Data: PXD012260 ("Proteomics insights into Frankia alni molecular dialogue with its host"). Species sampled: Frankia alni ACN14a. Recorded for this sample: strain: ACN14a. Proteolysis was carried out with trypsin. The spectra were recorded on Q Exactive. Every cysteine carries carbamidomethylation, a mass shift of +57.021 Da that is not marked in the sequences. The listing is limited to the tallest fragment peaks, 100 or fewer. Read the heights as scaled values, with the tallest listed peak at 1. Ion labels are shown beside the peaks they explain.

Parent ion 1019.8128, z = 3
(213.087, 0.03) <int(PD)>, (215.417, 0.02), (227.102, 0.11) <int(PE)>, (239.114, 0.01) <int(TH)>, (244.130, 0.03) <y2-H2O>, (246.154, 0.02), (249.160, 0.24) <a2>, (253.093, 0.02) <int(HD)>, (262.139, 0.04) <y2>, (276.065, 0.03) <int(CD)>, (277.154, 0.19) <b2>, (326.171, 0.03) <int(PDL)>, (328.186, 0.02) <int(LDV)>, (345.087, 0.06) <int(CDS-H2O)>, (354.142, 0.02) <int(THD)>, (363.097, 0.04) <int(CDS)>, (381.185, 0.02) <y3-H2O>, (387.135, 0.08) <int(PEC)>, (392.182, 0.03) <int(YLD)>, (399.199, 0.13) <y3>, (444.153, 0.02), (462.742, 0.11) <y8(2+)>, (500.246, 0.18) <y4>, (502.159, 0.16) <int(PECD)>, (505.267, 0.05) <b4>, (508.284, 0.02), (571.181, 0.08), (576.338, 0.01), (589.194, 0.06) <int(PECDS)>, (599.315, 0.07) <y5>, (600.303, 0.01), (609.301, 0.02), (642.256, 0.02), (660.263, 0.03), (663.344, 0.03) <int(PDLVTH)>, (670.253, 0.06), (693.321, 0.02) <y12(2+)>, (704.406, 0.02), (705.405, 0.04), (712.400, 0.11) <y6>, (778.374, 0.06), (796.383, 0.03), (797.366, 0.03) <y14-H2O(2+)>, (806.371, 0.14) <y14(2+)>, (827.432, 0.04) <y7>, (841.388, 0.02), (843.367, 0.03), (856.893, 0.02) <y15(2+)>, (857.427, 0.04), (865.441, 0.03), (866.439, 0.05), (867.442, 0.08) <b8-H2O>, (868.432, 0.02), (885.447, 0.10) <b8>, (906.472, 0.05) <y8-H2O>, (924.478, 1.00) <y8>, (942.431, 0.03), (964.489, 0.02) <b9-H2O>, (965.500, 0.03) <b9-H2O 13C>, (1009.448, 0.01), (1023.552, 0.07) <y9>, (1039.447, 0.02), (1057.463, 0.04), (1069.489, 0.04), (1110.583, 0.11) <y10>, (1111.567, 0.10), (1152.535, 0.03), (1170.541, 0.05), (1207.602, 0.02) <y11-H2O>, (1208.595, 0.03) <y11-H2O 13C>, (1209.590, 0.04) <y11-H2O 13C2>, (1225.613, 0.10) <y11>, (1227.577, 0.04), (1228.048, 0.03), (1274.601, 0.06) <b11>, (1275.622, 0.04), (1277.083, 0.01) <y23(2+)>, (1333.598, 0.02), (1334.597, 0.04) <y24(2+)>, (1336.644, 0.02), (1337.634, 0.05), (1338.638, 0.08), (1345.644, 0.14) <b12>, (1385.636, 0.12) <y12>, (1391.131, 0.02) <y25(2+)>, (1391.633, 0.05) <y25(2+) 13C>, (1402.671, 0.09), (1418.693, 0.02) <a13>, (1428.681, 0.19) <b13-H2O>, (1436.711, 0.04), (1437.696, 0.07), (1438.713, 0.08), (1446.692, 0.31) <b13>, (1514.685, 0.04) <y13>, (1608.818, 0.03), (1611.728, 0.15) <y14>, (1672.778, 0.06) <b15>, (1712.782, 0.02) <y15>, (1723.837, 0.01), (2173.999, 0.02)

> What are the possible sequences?
LYLDVGSHPEYATPECDSVPDLVTHDK
Match probability: 99%
Other candidates: none close

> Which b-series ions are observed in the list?
b2, b4, b8, b11, b12, b13 and b15.

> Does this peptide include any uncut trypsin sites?
There are none.

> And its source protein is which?
Pup--protein ligase (pafA, Q0RLT2), residues 54 to 80.

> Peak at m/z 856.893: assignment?
You are looking at y15(2+) at m/z 856.893, which corresponds to the last 15 residues (TPECDSVPDLVTHDK), charge 2+.